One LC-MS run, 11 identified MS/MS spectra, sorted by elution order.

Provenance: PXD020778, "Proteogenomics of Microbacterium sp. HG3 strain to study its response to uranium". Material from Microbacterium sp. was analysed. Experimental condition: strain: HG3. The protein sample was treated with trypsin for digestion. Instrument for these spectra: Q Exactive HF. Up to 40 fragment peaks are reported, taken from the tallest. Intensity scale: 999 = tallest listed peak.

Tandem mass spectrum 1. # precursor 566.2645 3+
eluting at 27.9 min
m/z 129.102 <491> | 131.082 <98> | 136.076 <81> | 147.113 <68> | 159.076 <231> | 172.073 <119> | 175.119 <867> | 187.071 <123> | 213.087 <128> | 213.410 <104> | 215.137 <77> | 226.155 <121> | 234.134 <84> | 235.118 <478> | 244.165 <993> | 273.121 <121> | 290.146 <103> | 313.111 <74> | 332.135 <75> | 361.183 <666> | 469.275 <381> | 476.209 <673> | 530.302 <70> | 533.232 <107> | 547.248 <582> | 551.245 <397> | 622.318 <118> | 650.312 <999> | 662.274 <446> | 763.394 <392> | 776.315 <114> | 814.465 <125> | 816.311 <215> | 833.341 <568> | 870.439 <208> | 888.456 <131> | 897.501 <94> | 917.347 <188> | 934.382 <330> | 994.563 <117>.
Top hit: KGSYDVLTGNDADADR
How sure: 0.99
Modifications: none
Calculated monoisotopic mass: 1695.7700 Da
Bonds covered: 11 of 15
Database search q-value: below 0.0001
Ion assignments: y1 at 175.119 | y2 at 290.146 | y3 at 361.183 | y4 at 476.209 | y5 at 547.248 | y6 at 662.274 | y7 at 776.315 | y8 at 833.341 | y9 at 934.382 | b5 at 551.245 | b6 at 650.312 | b7 at 763.394 | y2-NH3 at 273.121 | y8-NH3 at 816.311 | y9-NH3 at 917.347 | b5-H2O at 533.232 | a6 at 622.318 | int TG-CO at 131.082 | int TG at 159.076 | int GN at 172.073 | int DA at 187.071 | int LT at 215.137 | imm Y at 136.076

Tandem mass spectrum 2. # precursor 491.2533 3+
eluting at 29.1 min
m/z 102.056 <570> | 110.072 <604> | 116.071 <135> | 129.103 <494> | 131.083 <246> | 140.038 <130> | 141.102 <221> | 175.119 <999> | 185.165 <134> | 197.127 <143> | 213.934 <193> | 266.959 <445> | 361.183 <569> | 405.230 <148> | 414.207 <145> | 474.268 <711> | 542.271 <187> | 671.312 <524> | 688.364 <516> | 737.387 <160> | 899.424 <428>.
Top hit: REQQELDVIGER
How sure: 0.99
Modifications: none
Calculated monoisotopic mass: 1470.7427 Da
Bonds covered: 8 of 11
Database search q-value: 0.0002
Ion assignments: y1 at 175.119 | y3 at 361.183 | y4 at 474.268 | y6 at 688.364 | b3 at 414.207 | b4 at 542.271 | b5 at 671.312 | b7 at 899.424 | imm E at 102.056

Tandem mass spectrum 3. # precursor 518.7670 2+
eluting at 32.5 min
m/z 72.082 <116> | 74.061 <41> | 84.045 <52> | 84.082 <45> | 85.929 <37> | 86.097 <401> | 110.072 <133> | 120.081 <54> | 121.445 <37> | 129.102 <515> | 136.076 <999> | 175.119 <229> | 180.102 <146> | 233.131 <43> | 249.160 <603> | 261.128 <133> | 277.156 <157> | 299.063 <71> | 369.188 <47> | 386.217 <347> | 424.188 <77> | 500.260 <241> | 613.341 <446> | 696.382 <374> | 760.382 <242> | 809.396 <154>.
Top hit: YLM[+15.9949]LNPNR
How sure: 0.99
Modifications: oxidation on M3
Calculated monoisotopic mass: 1035.5172 Da
Bonds covered: 5 of 7
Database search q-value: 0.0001
Ion assignments: y1 at 175.119 | y3 at 386.217 | y4 at 500.260 | y5 at 613.341 | y6 at 760.382 | b2 at 277.156 | b3 at 424.188 | y3-NH3 at 369.188 | y6-CH4SO at 696.382 | a2 at 249.160 | int LM[+15.9949]-CO at 233.131 | int LM[+15.9949] at 261.128 | imm L/I at 86.097 | imm Y at 136.076

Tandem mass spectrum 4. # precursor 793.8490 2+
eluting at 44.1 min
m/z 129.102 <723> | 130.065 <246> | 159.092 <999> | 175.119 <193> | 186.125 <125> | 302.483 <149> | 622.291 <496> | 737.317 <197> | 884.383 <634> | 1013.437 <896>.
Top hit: WSDGKEFDSSWSR
How sure: 0.90
Modifications: none
Calculated monoisotopic mass: 1585.6797 Da
Bonds covered: 5 of 12
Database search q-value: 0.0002
Ion assignments: y1 at 175.119 | y5 at 622.291 | y6 at 737.317 | y7 at 884.383 | y8 at 1013.437 | int GK at 186.125 | imm W at 159.092

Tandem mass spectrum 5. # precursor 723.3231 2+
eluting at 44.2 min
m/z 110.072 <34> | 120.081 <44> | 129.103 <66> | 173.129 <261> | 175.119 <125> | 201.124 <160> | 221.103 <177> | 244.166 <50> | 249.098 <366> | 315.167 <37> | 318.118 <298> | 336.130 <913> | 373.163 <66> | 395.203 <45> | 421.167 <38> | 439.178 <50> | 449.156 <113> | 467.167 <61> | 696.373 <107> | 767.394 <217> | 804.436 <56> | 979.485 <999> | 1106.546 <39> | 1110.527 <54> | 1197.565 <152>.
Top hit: [-17.0265]-QHSMPDASTIYGR
How sure: 0.90
Modifications: cyclisation to pyroglutamate on the N-terminus
Calculated monoisotopic mass: 1444.6405 Da
Bonds covered: 7 of 12
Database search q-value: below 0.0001
Ion assignments: y1 at 175.119 | y3 at 395.203 | y6 at 696.373 | y7 at 767.394 | y9 at 979.485 | y10 at 1110.527 | y11 at 1197.565 | b2 at 249.098 | b3 at 336.130 | b4 at 467.167 | b3-H2O at 318.118 | b4-H2O at 449.156 | a2 at 221.103 | a4 at 439.178 | imm H at 110.072

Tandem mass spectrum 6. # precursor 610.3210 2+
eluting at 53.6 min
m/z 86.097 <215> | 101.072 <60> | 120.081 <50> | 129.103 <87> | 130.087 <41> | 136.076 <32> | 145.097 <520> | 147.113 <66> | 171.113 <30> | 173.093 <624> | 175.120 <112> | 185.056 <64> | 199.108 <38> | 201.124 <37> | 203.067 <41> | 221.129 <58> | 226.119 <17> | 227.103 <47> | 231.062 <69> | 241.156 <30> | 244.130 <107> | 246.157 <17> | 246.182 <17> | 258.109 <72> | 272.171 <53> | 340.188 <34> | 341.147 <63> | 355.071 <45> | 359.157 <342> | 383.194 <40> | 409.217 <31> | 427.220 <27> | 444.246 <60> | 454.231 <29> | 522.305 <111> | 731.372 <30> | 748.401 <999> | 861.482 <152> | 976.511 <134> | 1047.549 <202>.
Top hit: TAADIPELYAR
How sure: 0.99
Modifications: none
Calculated monoisotopic mass: 1218.6245 Da
Bonds covered: 8 of 10
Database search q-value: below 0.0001
Ion assignments: y1 at 175.120 | y2 at 246.157 | y3 at 409.217 | y4 at 522.305 | y6 at 748.401 | y7 at 861.482 | y8 at 976.511 | y9 at 1047.549 | b2 at 173.093 | b3 at 244.130 | b4 at 359.157 | y6-NH3 at 731.372 | b3-H2O at 226.119 | b4-H2O at 341.147 | b5-H2O at 454.231 | a2 at 145.097 | int PE-CO at 199.108 | int PE at 227.103 | int AAD at 258.109 | int IPE at 340.188 | imm L/I at 86.097 | imm Y at 136.076

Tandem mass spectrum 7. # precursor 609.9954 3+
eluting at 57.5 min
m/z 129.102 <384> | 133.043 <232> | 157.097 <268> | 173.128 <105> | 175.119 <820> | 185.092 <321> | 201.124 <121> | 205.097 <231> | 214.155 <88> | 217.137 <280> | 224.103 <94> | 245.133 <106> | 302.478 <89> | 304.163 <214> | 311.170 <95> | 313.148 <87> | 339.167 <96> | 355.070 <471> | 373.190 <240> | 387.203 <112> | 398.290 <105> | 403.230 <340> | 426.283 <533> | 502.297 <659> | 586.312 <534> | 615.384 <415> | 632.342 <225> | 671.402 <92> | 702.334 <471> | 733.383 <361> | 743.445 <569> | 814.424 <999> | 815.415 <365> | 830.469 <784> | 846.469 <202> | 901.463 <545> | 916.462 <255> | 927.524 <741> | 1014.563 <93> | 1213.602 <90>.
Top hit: RGVIC[+57.0215]LDSPSGAIVVER
How sure: 0.99
Modifications: carbamidomethylation on C5
Calculated monoisotopic mass: 1826.9673 Da
Bonds covered: 11 of 16
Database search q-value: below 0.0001
Ion assignments: y1 at 175.119 | y2 at 304.163 | y3 at 403.230 | y4 at 502.297 | y5 at 615.384 | y7 at 743.445 | y8 at 830.469 | y9 at 927.524 | y10 at 1014.563 | b4 at 426.283 | b5 at 586.312 | b7 at 814.424 | b8 at 901.463 | b12 at 1213.602 | a4 at 398.290 | int GV-CO at 129.102 | int GV at 157.097 | int SP at 185.092 | int VIC[+57.0215] at 373.190 | imm C(cam) at 133.043

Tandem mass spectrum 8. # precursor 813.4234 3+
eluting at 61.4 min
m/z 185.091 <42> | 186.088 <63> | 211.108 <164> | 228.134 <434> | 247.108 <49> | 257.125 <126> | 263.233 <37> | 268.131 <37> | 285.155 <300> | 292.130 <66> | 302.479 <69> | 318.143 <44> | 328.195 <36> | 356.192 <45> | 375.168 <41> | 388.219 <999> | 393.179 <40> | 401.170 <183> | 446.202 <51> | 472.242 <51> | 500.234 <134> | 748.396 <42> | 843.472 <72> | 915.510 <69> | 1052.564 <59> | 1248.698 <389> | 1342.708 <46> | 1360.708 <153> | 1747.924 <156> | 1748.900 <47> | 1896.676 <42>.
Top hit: VQGAYTAPSTDVPVHAELTIPGSK
How sure: 0.90
Modifications: none
Calculated monoisotopic mass: 2437.2489 Da
Bonds covered: 8 of 23
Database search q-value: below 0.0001
Ion assignments: y4 at 388.219 | y9 at 915.510 | y10 at 1052.564 | y12 at 1248.698 | y17 at 1747.924 | b2 at 228.134 | b3 at 285.155 | b4 at 356.192 | b2-NH3 at 211.108 | b3-NH3 at 268.131 | a4 at 328.195 | int PS at 185.091 | int QG at 186.088 | int QGA at 257.125 | int GAY at 292.130 | int GAYT at 393.179 | int PSTDV at 500.234

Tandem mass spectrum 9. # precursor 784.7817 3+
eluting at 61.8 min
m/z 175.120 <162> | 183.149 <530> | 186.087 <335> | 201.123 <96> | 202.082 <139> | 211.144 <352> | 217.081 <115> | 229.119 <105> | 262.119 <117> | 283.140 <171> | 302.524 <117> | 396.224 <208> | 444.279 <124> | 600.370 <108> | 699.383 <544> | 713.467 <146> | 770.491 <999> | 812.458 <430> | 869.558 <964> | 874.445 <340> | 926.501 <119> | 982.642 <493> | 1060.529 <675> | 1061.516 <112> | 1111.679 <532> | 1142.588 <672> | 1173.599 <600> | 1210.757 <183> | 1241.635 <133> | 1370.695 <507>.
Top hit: AERGTLAINSEVEIVGLRPTVK
How sure: 0.90
Modifications: none
Calculated monoisotopic mass: 2351.3173 Da
Bonds covered: 10 of 21
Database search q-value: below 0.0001
Ion assignments: y4 at 444.279 | y6 at 713.467 | y7 at 770.491 | y8 at 869.558 | y9 at 982.642 | y10 at 1111.679 | y11 at 1210.757 | b7 at 699.383 | b8 at 812.458 | b9 at 926.501 | b11 at 1142.588 | b12 at 1241.635 | b13 at 1370.695 | int TV at 201.123 | int NS at 202.082 | int SE at 217.081 | int EV at 229.119

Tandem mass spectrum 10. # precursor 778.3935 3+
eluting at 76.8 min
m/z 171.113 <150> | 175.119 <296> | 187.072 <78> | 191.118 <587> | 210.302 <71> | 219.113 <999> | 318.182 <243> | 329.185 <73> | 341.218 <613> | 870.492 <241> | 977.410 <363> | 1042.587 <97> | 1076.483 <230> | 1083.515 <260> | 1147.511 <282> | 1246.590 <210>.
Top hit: AFVAATGVDALAVAVGSSHAM[+15.9949]TDR
How sure: 0.90
Modifications: oxidation on M21
Calculated monoisotopic mass: 2332.1481 Da
Bonds covered: 7 of 23
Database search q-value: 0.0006
Ion assignments: y1 at 175.119 | y9 at 977.410 | y10 at 1076.483 | y11 at 1147.511 | y12 at 1246.590 | b2 at 219.113 | b3 at 318.182 | y11-CH4SO at 1083.515 | a2 at 191.118 | int VA at 171.113 | int DA at 187.072 | int ATGV at 329.185 | int AVAV at 341.218

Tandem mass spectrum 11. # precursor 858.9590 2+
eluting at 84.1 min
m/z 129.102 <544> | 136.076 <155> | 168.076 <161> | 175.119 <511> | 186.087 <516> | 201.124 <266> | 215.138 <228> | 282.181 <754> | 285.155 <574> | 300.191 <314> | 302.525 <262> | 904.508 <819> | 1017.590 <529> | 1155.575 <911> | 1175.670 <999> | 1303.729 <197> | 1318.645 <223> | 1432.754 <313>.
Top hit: QGVEQGTLSLDTILSR
How sure: 0.90
Modifications: none
Calculated monoisotopic mass: 1715.9054 Da
Bonds covered: 7 of 15
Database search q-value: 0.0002
Ion assignments: y1 at 175.119 | y8 at 904.508 | y9 at 1017.590 | y11 at 1175.670 | y12 at 1303.729 | y13 at 1432.754 | b2 at 186.087 | b3 at 285.155 | b2-H2O at 168.076 | int LS at 201.124 | int TL at 215.138